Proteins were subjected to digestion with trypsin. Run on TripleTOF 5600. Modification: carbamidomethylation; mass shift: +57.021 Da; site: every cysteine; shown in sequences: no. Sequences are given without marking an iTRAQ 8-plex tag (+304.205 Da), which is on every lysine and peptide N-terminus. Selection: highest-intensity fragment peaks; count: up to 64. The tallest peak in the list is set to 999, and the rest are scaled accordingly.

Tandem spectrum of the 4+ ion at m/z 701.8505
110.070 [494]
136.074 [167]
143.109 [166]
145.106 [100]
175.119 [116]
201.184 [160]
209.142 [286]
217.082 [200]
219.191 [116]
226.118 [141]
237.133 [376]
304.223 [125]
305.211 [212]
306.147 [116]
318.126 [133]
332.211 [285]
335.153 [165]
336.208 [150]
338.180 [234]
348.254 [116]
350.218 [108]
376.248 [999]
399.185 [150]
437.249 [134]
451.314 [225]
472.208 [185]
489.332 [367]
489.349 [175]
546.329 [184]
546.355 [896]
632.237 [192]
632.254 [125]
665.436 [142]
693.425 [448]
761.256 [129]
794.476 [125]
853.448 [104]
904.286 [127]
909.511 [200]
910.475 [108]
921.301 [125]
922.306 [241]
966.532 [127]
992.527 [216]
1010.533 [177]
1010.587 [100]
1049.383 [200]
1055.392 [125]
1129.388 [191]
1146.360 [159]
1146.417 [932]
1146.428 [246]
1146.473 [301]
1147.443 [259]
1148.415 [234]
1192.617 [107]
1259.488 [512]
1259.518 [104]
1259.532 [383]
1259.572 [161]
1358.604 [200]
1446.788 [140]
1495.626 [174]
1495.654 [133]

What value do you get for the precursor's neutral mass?
It is 2803.373 Da, since (m/z − 1.00728) × 4 gives that value.

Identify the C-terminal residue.
R = arginine.

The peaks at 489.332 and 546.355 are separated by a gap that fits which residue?
The spacing of 57.023 matches glycine (G), whose residue mass is 57.021.

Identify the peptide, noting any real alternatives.
ALGFTDTVTVHVLPQCECHCR (confidence 90%)

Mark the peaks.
[(175.119, "y1 +R"), (335.153, "y2 +C"), (472.208, "y3 +H"), (632.237, "y4 +C"), (921.301, "y6 +CE"), (1049.383, "y7 +Q"), (1146.428, "y8 +P"), (1259.518, "y9 +L"), (1495.626, "y11 +HV"), (376.248, "b1 +A"), (489.332, "b2 +L"), (546.355, "b3 +G"), (693.425, "b4 +F"), (794.476, "b5 +T"), (909.511, "b6 +D"), (1010.533, "b7 +T"), (1446.788, "b11"), (318.126, "y2-NH3"), (904.286, "y6-NH3"), (1129.388, "y8-NH3"), (992.527, "b7-H2O"), (348.254, "a1"), (217.082, "int(TD)"), (226.118, "int(PQ)"), (237.133, "int(VH)"), (306.147, "int(GFT)"), (338.180, "int(TVH)"), (350.218, "int(HVL)"), (437.249, "int(VTVH)"), (110.070, "imm. H"), (305.211, "intact tag")]

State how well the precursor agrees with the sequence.
Calculated m/z 701.8450 implies an error of +7.8 ppm.

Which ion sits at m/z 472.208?
The peak at m/z 472.208 is y3: the last 3 residues (HCR), charge 1+.

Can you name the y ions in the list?
y1, y2, y3, y4, y6, y7, y8, y9 and y11.